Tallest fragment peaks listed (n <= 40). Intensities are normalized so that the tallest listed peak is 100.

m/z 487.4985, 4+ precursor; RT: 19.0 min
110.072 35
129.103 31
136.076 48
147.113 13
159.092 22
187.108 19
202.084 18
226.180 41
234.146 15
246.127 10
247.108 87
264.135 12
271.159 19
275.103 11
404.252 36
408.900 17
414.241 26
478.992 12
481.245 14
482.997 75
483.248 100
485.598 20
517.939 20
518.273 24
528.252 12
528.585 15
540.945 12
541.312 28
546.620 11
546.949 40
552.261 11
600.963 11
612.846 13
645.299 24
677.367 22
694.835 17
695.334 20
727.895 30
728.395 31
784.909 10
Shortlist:
- QYSNTEERLWVHGLSK (confident)
Chemical formula: C86H131N25O27; Bond coverage: 8 of 15; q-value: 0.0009; Protein match: Semenogelin-1 (SEMG1, P04279); Protein positions: 158-173; Species: Homo sapiens; Precursor neutral mass: 1945.965 Da; Termini: one end was not made by the enzyme; Residues whose order the peaks leave open: Q1-S3, E7-V11, G13-L14
Assigned peaks: 483.248 [parent-NH3⁴⁺], 482.997 [parent-H2O⁴⁺], 136.076 [imm Y], 404.252 [y4], 110.072 [imm H], 129.103 [y1-H2O], 728.395 [y12²⁺ isotope], 727.895 [y12²⁺], 541.312 [y5], 645.299 [b10-H2O²⁺], 159.092 [imm W], 677.367 [y11²⁺], 485.598 [y12³⁺], 695.334 [b11-NH3²⁺], 271.159 [y5²⁺], 202.084 [int SN], 694.835 [b11-H2O²⁺], 408.900 [y10³⁺], 234.146 [y2], 612.846 [y10²⁺], 147.113 [y1], 264.135 [a2], 552.261 [b9-H2O²⁺], 275.103 [b2-NH3], 600.963 [b15³⁺], 784.909 [y13²⁺]

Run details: Species: Homo sapiens. Sample details: material: sperm; extract: acid-extracted protamines, gel bands of protamine 1 and 2. Peptides were generated by digestion with trypsin. What were the spectra measured on? Orbitrap Fusion Lumos.